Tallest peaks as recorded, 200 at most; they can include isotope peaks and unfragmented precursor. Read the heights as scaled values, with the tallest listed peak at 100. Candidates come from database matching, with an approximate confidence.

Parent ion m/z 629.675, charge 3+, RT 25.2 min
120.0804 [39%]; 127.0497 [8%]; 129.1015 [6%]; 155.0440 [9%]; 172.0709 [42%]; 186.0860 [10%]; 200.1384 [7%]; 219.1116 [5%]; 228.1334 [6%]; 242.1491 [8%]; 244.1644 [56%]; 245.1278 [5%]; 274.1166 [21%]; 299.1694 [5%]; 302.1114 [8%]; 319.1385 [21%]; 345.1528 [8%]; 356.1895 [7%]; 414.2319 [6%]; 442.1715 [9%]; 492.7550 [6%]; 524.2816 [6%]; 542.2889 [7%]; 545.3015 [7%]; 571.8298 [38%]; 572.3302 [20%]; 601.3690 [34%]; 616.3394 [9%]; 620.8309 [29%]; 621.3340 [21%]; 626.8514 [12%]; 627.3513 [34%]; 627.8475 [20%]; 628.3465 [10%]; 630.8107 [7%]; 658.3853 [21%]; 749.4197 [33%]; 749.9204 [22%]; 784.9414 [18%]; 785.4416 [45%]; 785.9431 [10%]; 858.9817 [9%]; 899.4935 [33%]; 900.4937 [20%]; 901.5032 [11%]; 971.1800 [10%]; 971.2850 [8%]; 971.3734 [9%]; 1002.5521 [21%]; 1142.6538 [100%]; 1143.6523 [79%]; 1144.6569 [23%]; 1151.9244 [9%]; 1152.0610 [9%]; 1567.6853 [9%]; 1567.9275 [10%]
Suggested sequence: GNFANIQPTSKQPFLPK
Chance of being right: 90%
Modifications: none
Monoisotopic mass: 1886.0050 Da
Source protein: Adaptin (SS50377_13539, V6LPB8)
Precursor neutral mass: 1886.003 Da
Residues the ladder does not order: G1-N2, N5-Q7, P8-Q12, P13-L15, P16-K17
Annotation: [(120.0804, "Imm-F"), (129.1015, "y1-H2O"), (155.0440, "b2-NH3"), (172.0709, "b2"), (186.0860, "int. AN"), (200.1384, "int. NI-CO"), (219.1116, "int. FA"), (228.1334, "int. NI"), (242.1491, "int. IQ"), (244.1644, "y2"), (245.1278, "int. PF"), (299.1694, "int. ANI"), (302.1114, "b3-NH3"), (319.1385, "b3"), (356.1895, "int. NIQ"), (414.2319, "int. PTSK"), (542.2889, "int. PTSKQ"), (571.8298, "y10²⁺"), (572.3302, "y10²⁺ 13C"), (601.3690, "y5"), (626.8514, "y11-H2O²⁺"), (627.3513, "y11-NH3²⁺"), (627.8475, "y11-NH3²⁺ 13C"), (628.3465, "y11-NH3²⁺ 13C2"), (749.4197, "y13²⁺"), (749.9204, "y13²⁺ 13C"), (784.9414, "y14²⁺"), (1142.6538, "y10"), (1143.6523, "y10 13C"), (1144.6569, "y10 13C2")]
Likely co-fragmented peptide: QQTGSVLAEIGR [z=2] - y5 545.3015, y6 658.3853, y9 901.5032, y10 1002.5521

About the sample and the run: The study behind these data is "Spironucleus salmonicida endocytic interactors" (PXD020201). Sample from Spironucleus salmonicida. Digestion of the proteins employed trypsin. The instrument used was Orbitrap Fusion Lumos.